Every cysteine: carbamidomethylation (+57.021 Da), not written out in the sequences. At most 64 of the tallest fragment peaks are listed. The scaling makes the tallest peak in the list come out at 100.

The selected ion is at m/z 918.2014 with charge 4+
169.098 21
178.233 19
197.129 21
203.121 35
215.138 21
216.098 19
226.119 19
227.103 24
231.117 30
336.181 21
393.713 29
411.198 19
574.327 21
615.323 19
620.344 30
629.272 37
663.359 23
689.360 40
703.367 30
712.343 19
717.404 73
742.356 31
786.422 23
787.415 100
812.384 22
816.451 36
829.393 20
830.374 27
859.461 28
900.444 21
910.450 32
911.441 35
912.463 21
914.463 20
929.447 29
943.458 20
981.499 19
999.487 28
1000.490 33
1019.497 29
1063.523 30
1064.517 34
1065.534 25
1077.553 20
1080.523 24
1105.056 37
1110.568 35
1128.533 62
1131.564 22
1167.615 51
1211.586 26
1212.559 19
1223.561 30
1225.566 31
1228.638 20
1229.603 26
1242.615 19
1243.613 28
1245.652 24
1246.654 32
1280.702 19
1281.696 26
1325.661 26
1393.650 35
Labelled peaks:
ion	m/z
y_6	620.344
y_7 +P	717.404
y_13++	712.343
b_9	859.461
y_8-H3PO4	786.422
y_8-H3PO4++	393.713
y_11-NH3	1212.559
y_12-H3PO4	1228.638
y_13-H3PO4++	663.359
Rank 1: GIPPPPQTAPPPPPAPYYFDSGPPPTFS[+79.9663]PPPPPGR selected as M+2
Match confidence: 0.35
Observed mass: 3668.776 Da (M+2 peak)

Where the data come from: The biological source of the sample is Mus musculus. The sample: strain: C57; material: sensorimotor cortex homogenate; treatment: monomeric alpha-synuclein (control); time: 3 months post-injection; extract: phosphopeptide enrichment (PolyMAC). Proteolysis was carried out with trypsin. Acquisition details: instrument Orbitrap Fusion Lumos, fragmentation HCD.